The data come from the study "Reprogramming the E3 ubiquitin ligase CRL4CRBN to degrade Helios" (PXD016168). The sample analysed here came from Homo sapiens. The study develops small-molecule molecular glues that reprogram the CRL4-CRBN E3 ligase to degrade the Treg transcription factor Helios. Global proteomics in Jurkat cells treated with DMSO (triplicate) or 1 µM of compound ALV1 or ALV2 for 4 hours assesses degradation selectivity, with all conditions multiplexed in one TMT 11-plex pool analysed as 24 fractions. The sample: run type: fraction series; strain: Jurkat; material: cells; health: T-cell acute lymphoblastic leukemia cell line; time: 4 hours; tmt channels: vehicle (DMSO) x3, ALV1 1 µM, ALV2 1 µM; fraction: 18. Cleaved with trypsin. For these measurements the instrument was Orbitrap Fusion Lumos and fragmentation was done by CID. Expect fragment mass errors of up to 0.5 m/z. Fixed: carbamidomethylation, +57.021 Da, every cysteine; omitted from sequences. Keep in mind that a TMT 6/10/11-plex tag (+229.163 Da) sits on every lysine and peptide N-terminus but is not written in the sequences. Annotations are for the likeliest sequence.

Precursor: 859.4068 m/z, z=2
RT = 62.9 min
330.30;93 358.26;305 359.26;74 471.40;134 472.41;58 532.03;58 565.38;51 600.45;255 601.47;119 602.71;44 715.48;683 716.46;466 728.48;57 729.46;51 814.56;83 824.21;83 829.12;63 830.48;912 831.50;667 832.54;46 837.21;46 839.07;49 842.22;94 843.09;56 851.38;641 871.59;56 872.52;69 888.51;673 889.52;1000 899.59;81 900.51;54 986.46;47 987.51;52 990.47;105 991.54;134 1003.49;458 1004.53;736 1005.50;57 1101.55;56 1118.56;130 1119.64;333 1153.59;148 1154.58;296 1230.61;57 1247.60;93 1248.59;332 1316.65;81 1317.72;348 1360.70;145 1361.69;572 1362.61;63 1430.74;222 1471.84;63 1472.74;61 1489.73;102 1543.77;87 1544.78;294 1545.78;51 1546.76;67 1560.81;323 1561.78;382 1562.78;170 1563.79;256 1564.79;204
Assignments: 565.38: y(4); 728.48: y(5) +Y; 888.51: y(6) +C; 1003.49: y(7) +D; 1118.56: y(8) +D; 1247.60: y(9) +E; 1360.70: y(10) +L; 358.26: b(1) +Q; 471.40: b(2) +L; 600.45: b(3) +E; 715.48: b(4) +D; 830.48: b(5) +D; 990.47: b(6) +C; 1153.59: b(7) +Y; 1316.65: b(8) +Y; 1543.77: b(10) +IN; 871.59: y(6)-NH3; 986.46: y(7)-NH3; 1101.55: y(8)-NH3; 1230.61: y(9)-NH3; 330.30: a(1); 851.38: precursor-NH3++; 359.26: b(1) 13C; 472.41: b(2) 13C; 601.47: b(3) 13C
Putative peptide: QLEDDCYYINR
Reliability: 99%
Bonds covered: 9 of 10 | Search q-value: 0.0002 | Precursor neutral mass: 1716.799 Da